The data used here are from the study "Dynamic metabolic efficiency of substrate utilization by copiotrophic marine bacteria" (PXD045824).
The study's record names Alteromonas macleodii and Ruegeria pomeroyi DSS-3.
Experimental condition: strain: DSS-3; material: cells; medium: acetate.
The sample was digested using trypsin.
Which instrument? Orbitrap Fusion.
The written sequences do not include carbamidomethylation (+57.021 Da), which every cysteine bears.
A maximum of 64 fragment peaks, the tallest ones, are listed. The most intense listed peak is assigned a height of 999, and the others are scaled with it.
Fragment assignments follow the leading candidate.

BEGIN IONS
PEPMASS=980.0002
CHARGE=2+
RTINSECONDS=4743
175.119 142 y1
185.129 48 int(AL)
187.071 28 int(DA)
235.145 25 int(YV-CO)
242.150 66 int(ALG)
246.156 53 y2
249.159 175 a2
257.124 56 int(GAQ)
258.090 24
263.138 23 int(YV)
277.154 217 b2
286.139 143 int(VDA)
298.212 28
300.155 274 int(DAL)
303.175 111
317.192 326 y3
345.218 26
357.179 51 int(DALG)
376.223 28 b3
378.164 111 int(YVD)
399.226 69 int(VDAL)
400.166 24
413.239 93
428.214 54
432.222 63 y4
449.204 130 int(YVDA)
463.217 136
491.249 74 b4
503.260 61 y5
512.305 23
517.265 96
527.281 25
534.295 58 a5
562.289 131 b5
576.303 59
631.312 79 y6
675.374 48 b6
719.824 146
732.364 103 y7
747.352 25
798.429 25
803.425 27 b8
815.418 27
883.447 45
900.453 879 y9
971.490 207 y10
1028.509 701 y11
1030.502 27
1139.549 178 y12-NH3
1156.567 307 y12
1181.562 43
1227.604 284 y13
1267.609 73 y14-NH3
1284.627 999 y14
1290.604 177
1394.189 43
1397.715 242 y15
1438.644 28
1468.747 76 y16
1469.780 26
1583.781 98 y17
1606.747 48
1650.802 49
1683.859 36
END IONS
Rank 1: LYVDALGAQGAPATQADAAR
Confidence: 0.99
Other possibilities: none
Calculated mass: 1957.9858 Da | From protein: 2-dehydro-3-deoxygalactonokinase, putative (SPO0785, Q5LVB7) | Residues: 250-269 | Species: Ruegeria pomeroyi | Neutral mass: 1957.986 Da | Order not shown by the fragments: L1-Y2, P12-A13